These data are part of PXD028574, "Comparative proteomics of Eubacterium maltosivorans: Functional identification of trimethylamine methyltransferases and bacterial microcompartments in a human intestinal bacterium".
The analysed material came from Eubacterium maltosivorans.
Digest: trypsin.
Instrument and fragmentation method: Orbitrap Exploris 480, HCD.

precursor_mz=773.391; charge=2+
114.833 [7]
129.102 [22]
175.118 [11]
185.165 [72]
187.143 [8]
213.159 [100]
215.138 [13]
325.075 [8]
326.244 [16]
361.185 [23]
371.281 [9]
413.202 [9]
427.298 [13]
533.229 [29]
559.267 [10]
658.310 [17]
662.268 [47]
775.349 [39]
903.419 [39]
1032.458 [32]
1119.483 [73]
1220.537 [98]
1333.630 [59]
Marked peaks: 175.118 y(1), 361.185 y(3), 533.229 y(5), 662.268 y(6), 775.349 y(7), 903.419 y(8), 1032.458 y(9), 1119.483 y(10), 1220.537 y(11), 1333.630 y(12), 213.159 b(2), 326.244 b(3), 427.298 b(4), 658.310 y(12)-H2O^2, 185.165 a(2), 187.143 internal-LT-CO, 215.138 internal-LT
Likeliest peptide: IVLTSEQIEGDADR 0.99
Calculated monoisotopic mass: 1544.7682 Da | Cleavages seen: 10 of 13 | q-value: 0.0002 | Protein: Pyruvate kinase (pyk, A0A4P9C721) | Precursor neutral mass: 1544.767 Da